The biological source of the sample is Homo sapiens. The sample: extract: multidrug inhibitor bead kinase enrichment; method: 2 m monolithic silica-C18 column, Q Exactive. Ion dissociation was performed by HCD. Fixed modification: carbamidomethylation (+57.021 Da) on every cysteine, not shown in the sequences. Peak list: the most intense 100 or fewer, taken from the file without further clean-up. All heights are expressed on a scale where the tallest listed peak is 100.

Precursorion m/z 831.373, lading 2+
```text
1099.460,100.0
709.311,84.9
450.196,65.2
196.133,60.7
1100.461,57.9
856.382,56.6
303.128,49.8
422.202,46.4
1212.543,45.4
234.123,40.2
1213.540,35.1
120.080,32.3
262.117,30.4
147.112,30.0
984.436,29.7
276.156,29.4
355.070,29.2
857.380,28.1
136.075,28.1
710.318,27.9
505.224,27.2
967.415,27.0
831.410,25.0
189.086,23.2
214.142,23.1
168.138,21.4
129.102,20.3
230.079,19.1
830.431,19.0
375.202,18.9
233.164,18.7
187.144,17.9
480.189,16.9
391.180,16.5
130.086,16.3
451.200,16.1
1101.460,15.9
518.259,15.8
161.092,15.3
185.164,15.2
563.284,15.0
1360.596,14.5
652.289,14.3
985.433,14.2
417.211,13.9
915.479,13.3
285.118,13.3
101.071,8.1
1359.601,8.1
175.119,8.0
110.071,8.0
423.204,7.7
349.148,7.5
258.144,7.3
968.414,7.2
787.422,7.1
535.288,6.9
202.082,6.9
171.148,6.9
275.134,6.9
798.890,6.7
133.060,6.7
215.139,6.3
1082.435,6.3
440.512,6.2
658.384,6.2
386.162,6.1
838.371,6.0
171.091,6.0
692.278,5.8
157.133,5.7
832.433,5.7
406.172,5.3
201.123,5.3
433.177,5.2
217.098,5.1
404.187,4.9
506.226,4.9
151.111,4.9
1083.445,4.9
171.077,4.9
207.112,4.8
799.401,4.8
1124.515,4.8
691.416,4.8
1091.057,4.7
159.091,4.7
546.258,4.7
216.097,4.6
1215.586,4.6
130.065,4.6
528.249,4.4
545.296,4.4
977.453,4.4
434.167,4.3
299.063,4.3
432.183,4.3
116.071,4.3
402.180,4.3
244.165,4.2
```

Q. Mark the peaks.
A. {"147.112": "y1 +K", "276.156": "y2 +E", "391.180": "y3 +D", "505.224": "y4 +N", "652.289": "y5 +F", "709.311": "y6 +G", "856.382": "y7 +F", "984.436": "y8 +Q", "1099.460": "y9 +D", "1212.543": "y10 +I", "1359.601": "y11 +F", "189.086": "b2 +TS", "303.128": "b3 +N", "450.196": "b4 +F", "563.284": "b5 +I", "129.102": "y1-H2O", "130.086": "y1-NH3", "258.144": "y2-H2O", "692.278": "y6-NH3", "838.371": "y7-H2O", "967.415": "y8-NH3", "1082.435": "y9-NH3", "171.077": "b2-H2O", "285.118": "b3-H2O", "432.183": "b4-H2O", "546.258": "b5-NH3", "161.092": "a2", "275.134": "a3", "422.202": "a4", "535.288": "a5", "202.082": "int(SN)", "234.123": "int(NF-CO)", "262.117": "int(NF)", "349.148": "int(SNF)", "375.202": "int(NFI)", "434.167": "int(GFND)", "101.071": "Imm-Q", "120.080": "Imm-F", "423.204": "a4 iso1", "451.200": "b4 iso1", "506.226": "y4 iso1", "710.318": "y6 iso1", "857.380": "y7 iso1", "968.414": "y8-NH3 iso1", "985.433": "y8 iso1", "1083.445": "y9-NH3 iso1", "1100.461": "y9 iso1", "1101.460": "y9 iso2", "1213.540": "y10 iso1"}

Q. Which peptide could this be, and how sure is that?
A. TSNFIDQFGFNDEK
Reliability: very high